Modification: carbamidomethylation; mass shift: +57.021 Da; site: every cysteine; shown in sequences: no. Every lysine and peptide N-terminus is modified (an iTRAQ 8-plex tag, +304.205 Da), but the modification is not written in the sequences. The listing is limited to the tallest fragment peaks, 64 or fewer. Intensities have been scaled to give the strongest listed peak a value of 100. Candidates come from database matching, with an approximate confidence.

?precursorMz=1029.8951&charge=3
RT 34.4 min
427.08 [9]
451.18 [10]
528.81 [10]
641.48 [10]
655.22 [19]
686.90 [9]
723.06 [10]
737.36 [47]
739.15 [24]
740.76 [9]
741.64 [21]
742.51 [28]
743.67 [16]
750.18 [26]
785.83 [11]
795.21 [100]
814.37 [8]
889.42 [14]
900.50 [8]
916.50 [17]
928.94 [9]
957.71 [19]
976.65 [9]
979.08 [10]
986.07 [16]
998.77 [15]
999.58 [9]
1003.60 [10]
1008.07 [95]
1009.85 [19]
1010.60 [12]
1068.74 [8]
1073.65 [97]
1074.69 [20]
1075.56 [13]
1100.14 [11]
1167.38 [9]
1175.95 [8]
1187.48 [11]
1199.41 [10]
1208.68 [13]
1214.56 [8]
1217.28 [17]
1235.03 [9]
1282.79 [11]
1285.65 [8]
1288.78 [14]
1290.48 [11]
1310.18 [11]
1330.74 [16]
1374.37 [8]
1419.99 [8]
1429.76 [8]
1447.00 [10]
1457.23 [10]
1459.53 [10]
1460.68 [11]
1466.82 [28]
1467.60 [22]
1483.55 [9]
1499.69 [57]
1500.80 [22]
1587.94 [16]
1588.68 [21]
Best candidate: KPFSFGTSQPNNTPSFSFGK
Confidence: firm, 99%
Modifications: only the fixed ones; Formula: C121[13C]21H215N34[15N]3O39; Calculated monoisotopic mass: 3086.6593 Da; Bonds covered: 13 of 19; Species: Saccharomyces cerevisiae; Observed mass: 3086.663 Da; Order taken from the database: P2-S4, F5-S8, P10-N11
Fragment assignments: 451.18 -> y1 | 655.22 -> y3 | 742.51 -> y4 | 889.42 -> y5 | 976.65 -> y6 | 1073.65 -> y7 | 1288.78 -> y9 | 1499.69 -> y11 | 750.18 -> y11^2 | 814.37 -> y12^2 | 1175.95 -> y19^2 | 737.36 -> b1 | 1068.74 -> b4 | 1460.68 -> b8 | 1588.68 -> b9 | 795.21 -> b9^2 | 900.50 -> b11^2 | 957.71 -> b12^2 | 1008.07 -> b13^2 | 1100.14 -> b15^2 | 1217.28 -> b17^2 | 1290.48 -> b18^2 | 1310.18 -> b19-H2O^2 | 743.67 -> y4 M+1 | 1074.69 -> y7 M+1 | 1500.80 -> y11 M+1

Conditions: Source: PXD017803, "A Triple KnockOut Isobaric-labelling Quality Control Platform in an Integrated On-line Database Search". The sample was obtained from Saccharomyces cerevisiae. Proteins were cut into peptides with trypsin. Fragmentation technique: CID. Low-resolution MS/MS; allow 0.5 m/z on fragment masses.